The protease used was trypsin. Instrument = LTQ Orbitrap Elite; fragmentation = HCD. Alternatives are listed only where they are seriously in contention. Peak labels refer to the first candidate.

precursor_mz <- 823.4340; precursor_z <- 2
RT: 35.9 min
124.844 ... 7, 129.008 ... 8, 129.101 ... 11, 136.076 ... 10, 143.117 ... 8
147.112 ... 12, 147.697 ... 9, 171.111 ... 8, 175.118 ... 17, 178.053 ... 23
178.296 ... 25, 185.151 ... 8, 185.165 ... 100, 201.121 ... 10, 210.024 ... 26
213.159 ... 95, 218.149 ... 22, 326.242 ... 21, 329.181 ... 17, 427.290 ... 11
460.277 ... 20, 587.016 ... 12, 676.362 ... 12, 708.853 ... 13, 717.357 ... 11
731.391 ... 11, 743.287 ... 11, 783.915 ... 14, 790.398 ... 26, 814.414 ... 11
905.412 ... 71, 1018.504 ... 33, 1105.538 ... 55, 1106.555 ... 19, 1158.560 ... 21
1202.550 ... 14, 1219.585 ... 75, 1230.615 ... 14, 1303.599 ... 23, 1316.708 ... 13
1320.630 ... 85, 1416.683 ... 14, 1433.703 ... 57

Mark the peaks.
147.11 y1 +K | 218.15 y2 +A | 460.28 y4 +LE | 676.36 y6 +SE | 790.40 y7 +N | 905.41 y8 +D | 1018.50 y9 +I | 1105.54 y10 +S | 1219.59 y11 +N | 1320.63 y12 +T | 1433.70 y13 +I | 717.36 y13++ | 213.16 b2 +VI | 326.24 b3 +I | 427.29 b4 +T | 129.10 y1-H2O | 201.12 y2-NH3 | 329.18 y3-H2O | 1202.55 y11-NH3 | 1303.60 y12-NH3 | 1416.68 y13-NH3 | 708.85 y13-NH3++ | 185.17 a2

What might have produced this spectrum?
VIITNSIDNSELEAK
Posterior probability: 0.99
Other candidates: none

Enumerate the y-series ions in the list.
y1, y2, y4, y6, y7, y8, y9, y10, y11, y12 and y13.

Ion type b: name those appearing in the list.
b2, b3 and b4.

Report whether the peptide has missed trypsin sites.
Count: 0.